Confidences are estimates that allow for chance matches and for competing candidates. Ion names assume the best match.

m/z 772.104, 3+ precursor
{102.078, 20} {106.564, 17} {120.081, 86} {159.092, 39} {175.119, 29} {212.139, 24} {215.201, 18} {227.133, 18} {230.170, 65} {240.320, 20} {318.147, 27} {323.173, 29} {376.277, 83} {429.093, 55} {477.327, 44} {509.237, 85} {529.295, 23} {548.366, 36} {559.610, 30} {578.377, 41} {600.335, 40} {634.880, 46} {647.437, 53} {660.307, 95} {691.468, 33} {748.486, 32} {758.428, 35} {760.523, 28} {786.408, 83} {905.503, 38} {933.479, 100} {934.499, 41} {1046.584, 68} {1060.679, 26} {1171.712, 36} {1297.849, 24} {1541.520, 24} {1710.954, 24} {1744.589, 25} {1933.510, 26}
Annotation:
- 376.277: y1
- 477.327: y2
- 548.366: y3
- 647.437: y4
- 760.523: y5
- 1171.712: y9
- 634.880: y10++
- 529.295: b3
- 600.335: b4
- 786.408: b5
- 933.479: b6
- 1046.584: b7
- 323.173: internal PPQ
- 509.237: internal PPQAD
- 120.081: immonium F
- 159.092: immonium W
- 230.170: cleaved tag
Peptide: [TMT6plex]-GQNAWFLPPQADIVATK[TMT6plex]
Posterior probability: 99%
PTMs: a TMT 6/10/11-plex tag on the N-terminus and a TMT 6/10/11-plex tag on K17
Calculated monoisotopic mass: 2313.2887 Da
Share of listed intensity explained: 57%
Cleavages seen: 11 of 16
Species: Rattus norvegicus
Observed mass: 2313.290 Da

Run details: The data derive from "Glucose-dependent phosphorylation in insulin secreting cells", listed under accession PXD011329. The biological source of the sample is Rattus norvegicus. Sample details: strain: INS-1E; material: cell lysate; medium: Krebs-Ringer bicarbonate HEPES buffer; multiplexed conditions: high glucose 16.7 mM and low glucose 2.5 mM at 5, 30 and 60 min. The protein sample was treated with trypsin for digestion. Measured on LTQ Orbitrap Elite.